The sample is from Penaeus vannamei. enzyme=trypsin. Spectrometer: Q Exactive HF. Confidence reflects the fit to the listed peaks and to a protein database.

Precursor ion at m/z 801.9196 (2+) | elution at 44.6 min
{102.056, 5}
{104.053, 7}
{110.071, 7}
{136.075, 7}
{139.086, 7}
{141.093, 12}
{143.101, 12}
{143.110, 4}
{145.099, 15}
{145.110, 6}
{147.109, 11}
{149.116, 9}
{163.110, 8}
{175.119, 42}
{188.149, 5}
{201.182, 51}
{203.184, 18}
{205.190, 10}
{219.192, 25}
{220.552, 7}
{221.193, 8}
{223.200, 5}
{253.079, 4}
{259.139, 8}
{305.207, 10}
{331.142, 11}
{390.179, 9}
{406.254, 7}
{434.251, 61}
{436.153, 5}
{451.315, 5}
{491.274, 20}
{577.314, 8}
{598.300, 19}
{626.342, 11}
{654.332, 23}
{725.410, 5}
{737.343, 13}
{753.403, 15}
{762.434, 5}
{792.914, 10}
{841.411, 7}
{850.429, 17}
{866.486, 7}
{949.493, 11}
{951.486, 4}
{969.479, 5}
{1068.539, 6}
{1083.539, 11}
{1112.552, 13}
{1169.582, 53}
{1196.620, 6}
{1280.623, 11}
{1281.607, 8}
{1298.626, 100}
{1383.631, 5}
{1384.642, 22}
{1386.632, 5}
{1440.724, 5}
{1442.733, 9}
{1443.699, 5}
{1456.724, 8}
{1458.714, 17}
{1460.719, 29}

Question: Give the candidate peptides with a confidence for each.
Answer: [iTRAQ8plex]-EGYVIC[Carbamidomethyl]GIMTR
Certainty: 99%

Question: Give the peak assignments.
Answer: 102.06 is imm E, 104.05 is imm M, 136.08 is imm Y, 175.12 is y1, 259.14 is y2-17, 331.14 is int(IC[Carbamidomethyl]G), 390.18 is y3-17, 406.25 is a1, 434.25 is b1, 491.27 is b2, 577.31 is y5, 626.34 is a3, 654.33 is b3, 725.41 is a4, 737.34 is y6, 753.40 is b4, 792.91 is prec-18^2, 850.43 is y7, 866.49 is b5, 949.49 is y8, 1083.54 is b7, 1112.55 is y9, 1169.58 is y10, 1196.62 is b8

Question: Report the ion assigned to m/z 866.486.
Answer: m/z 866.486 is b5: the first 5 residues (EGYVI), charge 1+.

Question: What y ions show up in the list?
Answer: y1, y5, y6, y7, y8, y9 and y10.